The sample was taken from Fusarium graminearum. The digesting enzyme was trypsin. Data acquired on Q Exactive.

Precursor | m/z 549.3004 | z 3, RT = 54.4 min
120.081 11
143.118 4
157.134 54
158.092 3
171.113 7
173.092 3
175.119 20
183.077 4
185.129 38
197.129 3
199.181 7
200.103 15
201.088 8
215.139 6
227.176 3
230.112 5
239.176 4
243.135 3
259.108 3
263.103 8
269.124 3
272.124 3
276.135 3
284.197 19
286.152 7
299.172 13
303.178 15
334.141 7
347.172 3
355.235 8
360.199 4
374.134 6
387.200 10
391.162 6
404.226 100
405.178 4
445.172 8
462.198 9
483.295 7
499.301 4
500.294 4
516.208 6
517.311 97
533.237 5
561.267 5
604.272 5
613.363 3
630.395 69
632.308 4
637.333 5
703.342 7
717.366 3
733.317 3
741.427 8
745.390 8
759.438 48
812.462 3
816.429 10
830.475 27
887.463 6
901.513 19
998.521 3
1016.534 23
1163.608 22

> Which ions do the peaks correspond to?
175.119 y(1), 303.178 y(2), 404.226 y(3), 517.311 y(4), 630.395 y(5), 759.438 y(6), 830.475 y(7), 901.513 y(8), 1016.534 y(9), 1163.608 y(10), 185.129 b(2), 284.197 b(3), 355.235 b(4), 483.295 b(5), 745.390 b(7), 816.429 b(8), 887.463 b(9), 158.092 y(1)-NH3, 286.152 y(2)-NH3, 387.200 y(3)-NH3, 499.301 y(4)-H2O, 613.363 y(5)-NH3, 741.427 y(6)-H2O, 812.462 y(7)-H2O, 998.521 y(9)-H2O, 637.333 y(11)-H2O(2+), 157.134 a(2), 143.118 int. VA-CO, 171.113 int. VA, 173.092 int. AE-CO, 183.077 int. AE-H2O, 197.129 int. IT-H2O, 199.181 int. LI-CO, 200.103 int. AQ, 201.088 int. AE, 215.139 int. IT, 227.176 int. LI, 230.112 int. TQ, 243.135 int. EL, 263.103 int. FD, 272.124 int. AAE, 276.135 int. QF, 299.172 int. VAQ, 334.141 int. FDA, 347.172 int. AQF, 391.162 int. QFD, 405.178 int. FDAA, 462.198 int. AQFD, 120.081 immonium F

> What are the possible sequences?
AIVAQFDAAELITQR, probability 99%

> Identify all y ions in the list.
y1, y2, y3, y4, y5, y6, y7, y8, y9 and y10.

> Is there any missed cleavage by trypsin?
The peptide contains none.

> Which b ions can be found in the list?
b2, b3, b4, b5, b7, b8 and b9.

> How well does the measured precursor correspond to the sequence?
Computed m/z 549.3018, giving -2.5 ppm error.